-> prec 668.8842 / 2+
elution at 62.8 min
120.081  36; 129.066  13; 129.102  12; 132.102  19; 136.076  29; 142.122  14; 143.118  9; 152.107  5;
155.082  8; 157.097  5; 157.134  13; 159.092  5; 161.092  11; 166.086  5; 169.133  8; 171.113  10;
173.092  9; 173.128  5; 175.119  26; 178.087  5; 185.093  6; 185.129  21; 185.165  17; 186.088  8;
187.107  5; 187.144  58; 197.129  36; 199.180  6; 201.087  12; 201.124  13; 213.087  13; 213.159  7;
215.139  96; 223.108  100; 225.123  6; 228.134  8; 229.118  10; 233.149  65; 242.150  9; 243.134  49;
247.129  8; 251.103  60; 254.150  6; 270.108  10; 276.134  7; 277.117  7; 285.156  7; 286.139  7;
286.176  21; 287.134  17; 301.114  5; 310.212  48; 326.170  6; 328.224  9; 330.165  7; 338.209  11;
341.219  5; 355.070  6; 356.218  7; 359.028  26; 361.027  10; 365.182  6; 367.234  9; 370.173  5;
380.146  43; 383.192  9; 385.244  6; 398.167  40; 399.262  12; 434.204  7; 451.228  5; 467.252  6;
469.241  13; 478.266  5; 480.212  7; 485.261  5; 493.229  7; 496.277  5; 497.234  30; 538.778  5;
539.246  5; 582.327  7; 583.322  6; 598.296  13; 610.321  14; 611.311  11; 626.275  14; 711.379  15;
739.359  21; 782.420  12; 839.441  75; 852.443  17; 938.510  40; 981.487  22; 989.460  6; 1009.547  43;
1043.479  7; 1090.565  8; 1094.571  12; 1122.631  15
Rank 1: LTIAVGALFFER (0.99)
PTMs: none
Theoretical neutral mass: 1335.7551 Da
Bond coverage: 9 of 11
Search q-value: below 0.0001
Protein: Cytochrome b-c1 complex subunit 9 (Uqcr10, Q8R1I1)
Observed mass: 1335.754 Da
Cleavage: one end was not made by the enzyme
Order taken from the database: L1-T2, F10-E11
Peak assignments:
* 215.139 = b2
* 839.441 = y7
* 187.144 = a2
* 310.212 = b3-H2O
* 1009.547 = y9
* 938.510 = y8
* 120.081 = immonium F
* 197.129 = b2-H2O
* 175.119 = y1
* 286.176 = int. TIA
* 287.134 = y2-NH3
* 1122.631 = y10
* 711.379 = y5
* 598.296 = y4
* 399.262 = b4
* 782.420 = y6
* 328.224 = b3
* 242.150 = int. GAL
* 228.134 = int. AVG
* 434.204 = y3-NH3
* 385.244 = int. TIAV
* 451.228 = y3
* 496.277 = y9-H2O^2
* 341.219 = int. IAVG

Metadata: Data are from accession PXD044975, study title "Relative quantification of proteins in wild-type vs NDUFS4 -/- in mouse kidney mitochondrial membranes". The sample was taken from Mus musculus. The sample: material: kidney mitochondrial membranes; genotype: Ndufs4 knockout (-/-); health: Leigh syndrome model; time: age 4-5 weeks. enzyme=trypsin. Spectra were recorded on Q Exactive HF using HCD fragmentation.